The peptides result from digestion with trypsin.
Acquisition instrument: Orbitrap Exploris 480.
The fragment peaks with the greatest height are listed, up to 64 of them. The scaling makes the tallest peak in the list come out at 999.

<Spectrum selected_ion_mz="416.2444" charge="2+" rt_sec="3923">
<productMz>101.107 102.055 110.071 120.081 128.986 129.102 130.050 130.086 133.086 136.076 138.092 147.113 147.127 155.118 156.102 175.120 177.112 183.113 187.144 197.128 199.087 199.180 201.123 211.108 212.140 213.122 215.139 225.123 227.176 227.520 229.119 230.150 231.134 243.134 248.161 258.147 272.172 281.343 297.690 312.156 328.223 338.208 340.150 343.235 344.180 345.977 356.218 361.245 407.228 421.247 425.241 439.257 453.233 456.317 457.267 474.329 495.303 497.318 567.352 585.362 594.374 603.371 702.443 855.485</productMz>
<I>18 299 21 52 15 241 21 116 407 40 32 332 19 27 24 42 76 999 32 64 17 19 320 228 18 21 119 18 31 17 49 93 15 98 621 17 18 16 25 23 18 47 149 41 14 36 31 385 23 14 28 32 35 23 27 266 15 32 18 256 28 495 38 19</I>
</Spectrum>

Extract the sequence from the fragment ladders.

The precursor sits at m/z 416.2444 with charge 2+, so the neutral mass is 830.474 Da.

y ladder, starting at 19.018 for water plus a proton, read from the C-terminus:
y1 147.113: +128.095 = K
y2 248.161: +101.048 = T
y3 361.245: +113.084 = L/I
y4 474.329: +113.084 = L/I
y5 603.371: +129.042 = E
y6 702.443: +99.072 = V
Between the last y ion and the whole peptide (MH+): 129.04 = E

For the matched peptide, EVELLTK, the calculated mass is 830.475 Da. These steps cannot tell L from I.

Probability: 99%
Fragment assignments: imm K 101.11, a1 102.06, y1-H2O 129.10, y1-NH3 130.09, y1 147.11, internal-LT-CO 187.14, internal-LT-H2O 197.13, internal-LL-CO 199.18, a2 201.12, b2-H2O 211.11, internal-LT 215.14, internal-EL-H2O 225.12, internal-LL 227.18, b2 229.12, y2-H2O 230.15, y2-NH3 231.13, internal-EL 243.13, y2 248.16, internal-LLT 328.22, internal-ELL-H2O 338.21, b3-H2O 340.15, y3-H2O 343.24, internal-ELL 356.22, y3 361.25, b4-H2O 453.23, y4-H2O 456.32, internal-ELLT 457.27, y4 474.33, y5-H2O 585.36, y5 603.37, y6 702.44